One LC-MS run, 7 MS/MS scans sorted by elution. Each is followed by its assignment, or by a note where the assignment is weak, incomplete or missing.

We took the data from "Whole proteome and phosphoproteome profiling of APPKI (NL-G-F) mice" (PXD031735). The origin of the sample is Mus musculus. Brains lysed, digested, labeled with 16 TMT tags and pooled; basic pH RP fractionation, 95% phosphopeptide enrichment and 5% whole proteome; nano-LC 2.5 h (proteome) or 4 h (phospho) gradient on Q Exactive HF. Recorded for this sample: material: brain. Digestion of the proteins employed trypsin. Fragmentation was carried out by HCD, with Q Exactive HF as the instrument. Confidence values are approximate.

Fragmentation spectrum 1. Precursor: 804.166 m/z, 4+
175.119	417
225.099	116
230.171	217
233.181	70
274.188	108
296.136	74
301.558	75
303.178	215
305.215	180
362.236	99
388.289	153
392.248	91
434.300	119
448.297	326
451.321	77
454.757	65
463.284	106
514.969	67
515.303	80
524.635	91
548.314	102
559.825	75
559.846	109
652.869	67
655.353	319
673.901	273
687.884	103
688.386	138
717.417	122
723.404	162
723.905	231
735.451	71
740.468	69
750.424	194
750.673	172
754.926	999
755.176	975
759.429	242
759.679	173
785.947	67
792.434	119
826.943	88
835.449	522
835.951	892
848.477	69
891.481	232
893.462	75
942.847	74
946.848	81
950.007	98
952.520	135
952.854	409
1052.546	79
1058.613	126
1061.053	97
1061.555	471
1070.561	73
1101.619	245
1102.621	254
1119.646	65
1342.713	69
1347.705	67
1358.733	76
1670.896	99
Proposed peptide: [TMTpro]-GTK[TMTpro]PGS[Phospho]LDSHAAGQPLPRPSVS[Phospho]QR at M+2
Posterior probability: 25%
Other candidates: [TMTpro]-GTK[TMTpro]PGS[Phospho]LDSHAAGQPLPRPS[Phospho]VSQR at M+2 (prob. 15%)
Marked peaks, assuming the first:
* 175.12 = y1
* 296.14 = internal-SHA
* 303.18 = y2
* 305.22 = cleaved tag
* 362.24 = b1
* 448.30 = b3++
* 454.76 = y8-H3PO4++
* 463.28 = b2
* 559.83 = y10-H3PO4++
* 559.85 = b6-H3PO4++
* 655.35 = y6-H3PO4
* 673.90 = b8-H3PO4++
* 687.88 = y13-H3PO4++
* 688.39 = y13-H3PO4++ isotope
* 717.42 = b9-H3PO4++
* 723.40 = y14-H3PO4++
* 723.91 = y14-H3PO4++ isotope
* 785.95 = b10-H3PO4++
* 835.45 = y16-H3PO4++
* 835.95 = y16-H3PO4++ isotope

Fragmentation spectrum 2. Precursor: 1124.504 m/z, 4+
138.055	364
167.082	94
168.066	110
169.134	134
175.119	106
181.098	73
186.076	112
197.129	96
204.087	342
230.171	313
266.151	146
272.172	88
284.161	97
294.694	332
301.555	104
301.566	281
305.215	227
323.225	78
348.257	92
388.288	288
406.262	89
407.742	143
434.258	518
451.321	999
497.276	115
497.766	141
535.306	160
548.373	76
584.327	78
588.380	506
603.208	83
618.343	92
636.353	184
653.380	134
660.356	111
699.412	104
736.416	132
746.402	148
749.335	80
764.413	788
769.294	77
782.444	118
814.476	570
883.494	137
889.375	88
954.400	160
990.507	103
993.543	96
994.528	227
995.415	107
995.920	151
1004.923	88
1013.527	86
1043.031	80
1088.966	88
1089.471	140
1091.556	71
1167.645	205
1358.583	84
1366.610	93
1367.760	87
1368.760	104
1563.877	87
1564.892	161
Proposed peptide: [+304.2071]-ETTQPETC[+58.0055]DGHGC[+58.0055]ETVSPSNSAT[+79.9663]PVSLGVQS[+79.9663]PEHK[+304.2071] at M+1
Posterior probability: 35%
Other candidates: [+304.2071]-ETTQPETC[+58.0055]DGHGC[+58.0055]ETVS[+79.9663]PSNSATPVSLGVQS[+79.9663]PEHK[+304.2071] at M+1 (prob. 30%); [+304.2071]-ETTQPETC[+58.0055]DGHGC[+58.0055]ETVSPSNS[+79.9663]ATPVSLGVQS[+79.9663]PEHK[+304.2071] at M+1 (prob. 10%); [+304.2071]-ETTQPETC[+58.0055]DGHGC[+58.0055]ETVSPS[+79.9663]NSATPVSLGVQS[+79.9663]PEHK[+304.2071] at M+1 (prob. 5%)
Marked peaks, assuming the first:
* 169.13 = internal-PV-CO
* 197.13 = internal-PV
* 266.15 = internal-VSP-H2O
* 284.16 = internal-VSP
* 294.69 = y2++
* 305.22 = cleaved tag
* 406.26 = a1
* 407.74 = y4++
* 434.26 = b1
* 451.32 = y1
* 535.31 = b2
* 584.33 = y8-H3PO4++
* 588.38 = y2
* 618.34 = b3-H2O
* 636.35 = b3
* 699.41 = y3-H2O
* 736.42 = a4
* 746.40 = b4-H2O
* 764.41 = b4
* 782.44 = y12-H3PO4++
* 814.48 = y4
* 883.49 = y5-H3PO4
* 990.51 = b6
* 1091.56 = b7
* 1167.65 = y8-H3PO4
* 1367.76 = y10-H3PO4
* 1368.76 = y10-H3PO4 isotope
* 1563.88 = y12-H3PO4
* 1564.89 = y12-H3PO4 isotope

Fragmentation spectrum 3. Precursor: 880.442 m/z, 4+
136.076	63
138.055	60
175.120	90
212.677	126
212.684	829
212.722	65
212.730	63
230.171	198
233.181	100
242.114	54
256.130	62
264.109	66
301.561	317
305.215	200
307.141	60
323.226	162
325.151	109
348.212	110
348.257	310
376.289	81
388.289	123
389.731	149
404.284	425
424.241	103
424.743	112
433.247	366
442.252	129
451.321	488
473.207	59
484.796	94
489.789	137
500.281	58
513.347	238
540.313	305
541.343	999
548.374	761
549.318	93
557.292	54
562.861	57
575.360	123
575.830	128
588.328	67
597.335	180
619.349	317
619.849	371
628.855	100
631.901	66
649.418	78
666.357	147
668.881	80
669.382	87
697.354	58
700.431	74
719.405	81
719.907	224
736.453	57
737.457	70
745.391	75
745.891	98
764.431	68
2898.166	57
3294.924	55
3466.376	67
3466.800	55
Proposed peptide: [TMTpro]-VHPGT[Phospho]SITASVTASSLASSSPPS[Phospho]GHSTPK[TMTpro] at M+2
Posterior probability: 80%
Other candidates: [TMTpro]-VHPGTS[Phospho]ITASVTASSLASSSPPS[Phospho]GHSTPK[TMTpro] at M+2 (prob. 10%)
Marked peaks, assuming the first:
* 305.22 = cleaved tag
* 348.21 = b4++
* 376.29 = a1
* 389.73 = b5-H3PO4++
* 404.28 = b1
* 433.25 = b6-H3PO4++
* 451.32 = y1
* 489.79 = b7-H3PO4++
* 500.28 = y7-H3PO4++
* 513.35 = a2
* 540.31 = b8-H3PO4++
* 541.34 = b2
* 548.37 = y2
* 575.83 = b9-H3PO4++
* 597.34 = y9-H3PO4++
* 619.35 = b10-H3PO4++
* 619.85 = b10-H3PO4++ isotope
* 649.42 = y3
* 668.88 = b11-H3PO4++
* 669.38 = b11-H3PO4++ isotope
* 719.41 = b12-H3PO4++
* 719.91 = b12-H3PO4++ isotope
* 736.45 = y4
* 737.46 = y4 isotope

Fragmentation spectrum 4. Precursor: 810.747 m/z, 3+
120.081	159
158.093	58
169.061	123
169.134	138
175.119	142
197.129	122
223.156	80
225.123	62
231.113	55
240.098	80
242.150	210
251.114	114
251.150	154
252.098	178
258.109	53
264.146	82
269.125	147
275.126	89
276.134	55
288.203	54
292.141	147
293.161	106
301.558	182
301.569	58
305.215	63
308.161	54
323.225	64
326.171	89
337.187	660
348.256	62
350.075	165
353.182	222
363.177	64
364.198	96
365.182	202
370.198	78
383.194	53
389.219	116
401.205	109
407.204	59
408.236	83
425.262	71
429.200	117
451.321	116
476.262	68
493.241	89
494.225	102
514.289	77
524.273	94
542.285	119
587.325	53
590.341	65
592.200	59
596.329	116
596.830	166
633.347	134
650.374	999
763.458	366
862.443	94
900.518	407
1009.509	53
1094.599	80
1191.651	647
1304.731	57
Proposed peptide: [TMTpro]-K[TMTpro]Y[Phospho]GGPPPGWDSTPPER at M+1
Posterior probability: 40%
Marked peaks:
* 158.09 = y1-NH3
* 175.12 = y1
* 305.22 = cleaved tag
* 587.33 = b5-H2O++
* 596.33 = b5++
* 596.83 = b5++ isotope
* 1094.60 = b4
* 1191.65 = b5

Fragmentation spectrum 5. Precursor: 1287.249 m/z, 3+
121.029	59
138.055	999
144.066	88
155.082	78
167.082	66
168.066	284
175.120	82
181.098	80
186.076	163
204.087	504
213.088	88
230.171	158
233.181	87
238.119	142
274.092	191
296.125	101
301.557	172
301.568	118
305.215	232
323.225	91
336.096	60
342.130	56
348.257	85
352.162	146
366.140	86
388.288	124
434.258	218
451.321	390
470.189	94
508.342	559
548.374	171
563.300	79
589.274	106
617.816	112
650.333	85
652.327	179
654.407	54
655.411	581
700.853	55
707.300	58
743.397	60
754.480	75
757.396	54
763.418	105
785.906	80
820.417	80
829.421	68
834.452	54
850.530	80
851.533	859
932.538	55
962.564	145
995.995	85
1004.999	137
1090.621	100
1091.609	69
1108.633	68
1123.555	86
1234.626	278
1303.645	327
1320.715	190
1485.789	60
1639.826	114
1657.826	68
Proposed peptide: [TMTpro]-EESLAREDS[Phospho]PLGSPGS[Phospho]QPGT[Phospho]PDEQPVFGK[TMTpro]
Posterior probability: 90%
Other candidates: [TMTpro]-EESLAREDS[Phospho]PLGS[Phospho]PGSQPGT[Phospho]PDEQPVFGK[TMTpro] (prob. 5%)
Marked peaks, assuming the first:
* 155.08 = internal-PG
* 213.09 = internal-PD
* 305.22 = cleaved tag
* 336.10 = internal-PGT[Phospho]
* 342.13 = internal-PDE
* 434.26 = b1
* 451.32 = y1
* 470.19 = internal-PDEQ
* 508.34 = y2
* 563.30 = b2
* 617.82 = b8++
* 650.33 = b3
* 652.33 = b9-H3PO4++
* 655.41 = y3
* 700.85 = b10-H3PO4++
* 754.48 = y4
* 757.40 = b11-H3PO4++
* 763.42 = b4
* 785.91 = b12-H3PO4++
* 829.42 = b13-H3PO4++
* 834.45 = b5
* 851.53 = y5
* 962.56 = y6-NH3
* 1090.62 = y7-H2O
* 1091.61 = y7-NH3
* 1108.63 = y7
* 1234.63 = b8
* 1303.65 = b9-H3PO4
* 1320.72 = y9
* 1657.83 = b13-H3PO4

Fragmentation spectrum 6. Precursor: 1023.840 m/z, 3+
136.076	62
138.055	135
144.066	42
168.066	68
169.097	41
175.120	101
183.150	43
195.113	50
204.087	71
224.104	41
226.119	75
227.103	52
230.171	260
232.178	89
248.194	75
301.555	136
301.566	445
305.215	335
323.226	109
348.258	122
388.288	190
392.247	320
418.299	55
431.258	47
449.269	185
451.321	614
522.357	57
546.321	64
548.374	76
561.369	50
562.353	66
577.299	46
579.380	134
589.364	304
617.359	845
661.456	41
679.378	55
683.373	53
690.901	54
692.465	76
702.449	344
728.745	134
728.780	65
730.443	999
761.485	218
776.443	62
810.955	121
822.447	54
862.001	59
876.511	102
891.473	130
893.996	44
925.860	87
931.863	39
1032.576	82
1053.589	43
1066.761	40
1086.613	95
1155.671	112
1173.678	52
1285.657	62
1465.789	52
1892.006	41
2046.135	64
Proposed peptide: [TMTpro]-SGPALPPEGTLARS[Phospho]PS[Phospho]IDS[Phospho]IQK[TMTpro]
Posterior probability: 85%
Other candidates: [TMTpro]-SGPALPPEGT[Phospho]LARS[Phospho]PSIDS[Phospho]IQK[TMTpro] (prob. 10%)
Marked peaks, assuming the first:
* 169.10 = internal-PA
* 195.11 = internal-PP
* 226.12 = internal-GPA
* 227.10 = internal-PE
* 305.22 = cleaved tag
* 392.25 = b1
* 431.26 = b2-H2O
* 449.27 = b2
* 451.32 = y1
* 546.32 = b3
* 561.37 = y2-H2O
* 562.35 = y2-NH3
* 579.38 = y2
* 589.36 = a4
* 617.36 = b4
* 692.47 = y3
* 702.45 = a5
* 730.44 = b5
* 761.49 = y4-H3PO4
* 776.44 = b13++
* 810.96 = b14-H3PO4++
* 876.51 = y5-H3PO4
* 1053.59 = b8

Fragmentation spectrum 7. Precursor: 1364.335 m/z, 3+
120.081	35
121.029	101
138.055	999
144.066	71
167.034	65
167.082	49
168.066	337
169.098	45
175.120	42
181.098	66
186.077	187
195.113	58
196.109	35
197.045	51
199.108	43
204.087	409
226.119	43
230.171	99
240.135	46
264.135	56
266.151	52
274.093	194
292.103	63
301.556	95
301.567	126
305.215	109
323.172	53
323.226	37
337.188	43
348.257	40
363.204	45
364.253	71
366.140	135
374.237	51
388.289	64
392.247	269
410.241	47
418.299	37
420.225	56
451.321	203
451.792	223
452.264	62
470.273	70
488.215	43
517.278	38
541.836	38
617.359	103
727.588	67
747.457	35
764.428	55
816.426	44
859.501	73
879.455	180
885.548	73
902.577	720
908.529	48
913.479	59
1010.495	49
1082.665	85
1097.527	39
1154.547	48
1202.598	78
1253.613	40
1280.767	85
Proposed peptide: [TMTpro]-SPGAFDMSGVGGSLAESVGS[Phospho]PPPAATPTPT[Phospho]PPTRK[TMTpro] at M+1
Posterior probability: 40%
Other candidates: [TMTpro]-SPGAFDMSGVGGS[Phospho]LAESVGSPPPAATPTPT[Phospho]PPTRK[TMTpro] at M+1 (prob. 25%); [TMTpro]-SPGAFDMSGVGGSLAES[Phospho]VGSPPPAATPTPT[Phospho]PPTRK[TMTpro] at M+1 (prob. 15%); [TMTpro]-SPGAFDMSGVGGSLAESVGSPPPAAT[Phospho]PTPT[Phospho]PPTRK[TMTpro] at M+1 (prob. 5%)
Marked peaks, assuming the first:
* 120.08 = immonium F
* 226.12 = internal-PGA
* 240.14 = internal-PAA
* 266.15 = internal-PPA
* 305.22 = cleaved tag
* 337.19 = internal-PPAA
* 363.20 = internal-PPPA
* 364.25 = a1
* 392.25 = b1
* 451.32 = y1
* 451.79 = y5++
* 452.26 = internal-PPTR
* 488.22 = internal-PGAFD
* 541.84 = y7-H3PO4++
* 617.36 = b4
* 764.43 = b5
* 859.50 = y14-H3PO4++
* 879.46 = b6
* 885.55 = y5-NH3
* 902.58 = y5
* 1010.50 = b7
* 1082.67 = y7-H3PO4
* 1097.53 = b8
* 1154.55 = b9
* 1253.61 = b10
* 1280.77 = y9-H3PO4